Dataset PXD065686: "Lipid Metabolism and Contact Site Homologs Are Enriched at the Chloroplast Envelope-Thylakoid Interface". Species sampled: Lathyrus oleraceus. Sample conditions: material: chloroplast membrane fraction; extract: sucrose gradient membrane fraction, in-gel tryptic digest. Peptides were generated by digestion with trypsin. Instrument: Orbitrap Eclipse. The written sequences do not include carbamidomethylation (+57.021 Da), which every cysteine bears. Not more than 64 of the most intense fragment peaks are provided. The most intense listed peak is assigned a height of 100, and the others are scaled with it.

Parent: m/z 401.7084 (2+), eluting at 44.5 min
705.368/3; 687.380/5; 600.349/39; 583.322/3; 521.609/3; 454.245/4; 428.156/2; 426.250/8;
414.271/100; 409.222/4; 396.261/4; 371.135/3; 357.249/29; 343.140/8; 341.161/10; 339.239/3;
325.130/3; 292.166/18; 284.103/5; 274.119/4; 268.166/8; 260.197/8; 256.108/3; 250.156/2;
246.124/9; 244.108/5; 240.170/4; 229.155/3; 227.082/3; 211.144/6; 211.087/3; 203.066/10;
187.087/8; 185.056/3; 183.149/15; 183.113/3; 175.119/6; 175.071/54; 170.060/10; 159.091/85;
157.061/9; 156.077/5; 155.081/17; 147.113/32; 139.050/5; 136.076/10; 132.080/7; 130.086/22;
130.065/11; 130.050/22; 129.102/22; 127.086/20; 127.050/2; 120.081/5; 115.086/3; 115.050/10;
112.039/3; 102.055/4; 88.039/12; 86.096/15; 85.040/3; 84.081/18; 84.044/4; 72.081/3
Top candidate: DSWGPLK (confidence 99%)
Modified residues: none; Molecular formula: C37H55N9O11; Monoisotopic mass: 801.4021 Da; Bond coverage: 6 of 6; Neutral mass: 801.402 Da
Peak labels:
147.113 y1 +K
260.197 y2 +L
357.249 y3 +P
414.271 y4 +G
600.349 y5 +W
687.380 y6 +S
203.066 b2 +DS
129.102 y1-H2O
130.086 y1-NH3
339.239 y3-H2O
396.261 y4-H2O
583.322 y5-NH3
292.166 y5-NH3++
185.056 b2-H2O
371.135 b3-H2O
428.156 b4-H2O
88.039 a1
175.071 a2
127.086 internal GP-CO
155.081 internal GP
183.149 internal PL-CO
211.144 internal PL
244.108 internal WG
246.124 internal SW-CO
256.108 internal SW-H2O
268.166 internal GPL
274.119 internal SW
341.161 internal WGP
454.245 internal WGPL
84.081 imm K-NH3
86.096 imm L/I
159.091 imm W